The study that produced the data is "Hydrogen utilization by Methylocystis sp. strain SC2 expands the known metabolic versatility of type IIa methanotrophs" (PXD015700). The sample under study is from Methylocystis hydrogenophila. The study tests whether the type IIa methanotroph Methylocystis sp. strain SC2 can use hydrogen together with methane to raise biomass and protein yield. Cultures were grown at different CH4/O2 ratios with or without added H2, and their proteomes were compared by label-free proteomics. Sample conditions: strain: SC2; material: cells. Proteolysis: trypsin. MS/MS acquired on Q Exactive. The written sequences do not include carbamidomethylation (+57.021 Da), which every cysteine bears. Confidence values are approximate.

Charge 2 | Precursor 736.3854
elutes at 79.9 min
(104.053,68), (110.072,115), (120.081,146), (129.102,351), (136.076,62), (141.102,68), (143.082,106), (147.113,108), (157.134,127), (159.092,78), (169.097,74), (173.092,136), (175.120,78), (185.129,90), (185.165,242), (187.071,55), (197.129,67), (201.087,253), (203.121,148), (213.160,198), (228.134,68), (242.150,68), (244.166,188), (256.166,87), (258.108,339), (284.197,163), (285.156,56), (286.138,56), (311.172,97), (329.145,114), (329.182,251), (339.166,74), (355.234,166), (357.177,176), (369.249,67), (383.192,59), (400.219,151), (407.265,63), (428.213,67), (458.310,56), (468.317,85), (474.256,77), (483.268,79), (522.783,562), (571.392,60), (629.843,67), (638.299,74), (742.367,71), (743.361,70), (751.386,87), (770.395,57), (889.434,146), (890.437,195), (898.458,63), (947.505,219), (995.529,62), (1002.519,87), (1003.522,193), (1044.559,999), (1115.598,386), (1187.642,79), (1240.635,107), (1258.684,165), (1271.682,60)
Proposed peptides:
#1 AEGVAPPVLTMMQK [0.99]
Modified residues: none
Molecular formula: C64H110N16O19S2
Calculated monoisotopic mass: 1470.7575 Da
Precursor error: -0.8 ppm
Matched intensity: 59%
Cleavages seen: 8 of 13
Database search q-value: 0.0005
Neutral mass: 1470.756 Da
Order not shown by the fragments: A1-E2, P7-V8, T10-Q13
Peak identities: 104.053 (immonium M); 129.102 (y1-H2O); 141.102 (int(AP-CO)); 147.113 (y1); 169.097 (int(AP)); 173.092 (a2); 185.165 (int(VL-CO)); 187.071 (int(EG)); 197.129 (int(PV)); 201.087 (b2); 213.160 (int(VL)); 228.134 (int(GVA)); 258.108 (b3); 286.138 (int(EGV)); 329.182 (a4); 339.166 (b4-H2O); 357.177 (b4); 400.219 (a5); 407.265 (int(PPVL)); 428.213 (b5); 474.256 (y8²⁺); 522.783 (y9²⁺); 638.299 (y5); 751.386 (y6); 947.505 (y8); 1044.559 (y9); 1115.598 (y10); 1271.682 (y12)